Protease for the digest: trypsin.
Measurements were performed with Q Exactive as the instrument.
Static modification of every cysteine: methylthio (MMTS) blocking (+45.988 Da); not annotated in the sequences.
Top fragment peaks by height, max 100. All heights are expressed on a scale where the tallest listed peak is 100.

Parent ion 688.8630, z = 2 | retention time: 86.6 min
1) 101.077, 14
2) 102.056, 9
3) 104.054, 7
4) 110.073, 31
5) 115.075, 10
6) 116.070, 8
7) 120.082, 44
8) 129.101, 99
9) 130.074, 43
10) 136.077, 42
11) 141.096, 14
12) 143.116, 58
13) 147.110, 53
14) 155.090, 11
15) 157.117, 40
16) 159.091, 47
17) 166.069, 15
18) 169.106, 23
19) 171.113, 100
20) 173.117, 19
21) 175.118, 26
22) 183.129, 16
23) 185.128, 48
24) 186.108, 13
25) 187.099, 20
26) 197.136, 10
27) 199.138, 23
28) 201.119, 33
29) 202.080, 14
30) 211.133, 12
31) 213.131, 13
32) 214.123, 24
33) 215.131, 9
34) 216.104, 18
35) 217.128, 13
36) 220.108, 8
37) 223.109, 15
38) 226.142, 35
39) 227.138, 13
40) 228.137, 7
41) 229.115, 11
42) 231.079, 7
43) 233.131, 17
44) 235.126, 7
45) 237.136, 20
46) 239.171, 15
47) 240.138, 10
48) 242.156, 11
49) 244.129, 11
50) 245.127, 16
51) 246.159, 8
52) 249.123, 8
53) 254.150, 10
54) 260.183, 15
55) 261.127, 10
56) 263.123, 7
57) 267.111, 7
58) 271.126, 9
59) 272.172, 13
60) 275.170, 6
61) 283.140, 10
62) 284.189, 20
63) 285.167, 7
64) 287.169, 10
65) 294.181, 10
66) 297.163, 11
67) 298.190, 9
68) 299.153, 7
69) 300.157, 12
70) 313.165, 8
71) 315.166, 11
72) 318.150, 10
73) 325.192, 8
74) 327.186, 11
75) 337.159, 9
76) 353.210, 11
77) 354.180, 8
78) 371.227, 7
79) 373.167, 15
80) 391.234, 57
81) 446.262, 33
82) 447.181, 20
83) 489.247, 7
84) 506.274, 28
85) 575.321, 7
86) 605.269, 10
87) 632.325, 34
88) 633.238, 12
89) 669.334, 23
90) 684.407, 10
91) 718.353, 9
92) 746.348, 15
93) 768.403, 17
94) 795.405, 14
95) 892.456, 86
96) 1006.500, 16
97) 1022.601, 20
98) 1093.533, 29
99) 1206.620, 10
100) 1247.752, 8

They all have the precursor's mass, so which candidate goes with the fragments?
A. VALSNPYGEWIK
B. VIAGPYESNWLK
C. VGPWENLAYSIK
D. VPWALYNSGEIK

A
b and y ions with a match: 8 for A, 1 for B, 1 for C and 1 for D.

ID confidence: confident
Fragment assignments:
- Imm-E, 102.06
- y1-H2O, 129.10
- Imm-Y, 136.08
- a2, 143.12
- Imm-W, 159.09
- b2, 171.11
- int(LSN), 315.17
- b4, 371.23
- y4, 575.32
- int(PYGEWI), 746.35
- y6, 795.41
- y7, 892.46
- y8, 1006.50
- y9, 1093.53
- y10, 1206.62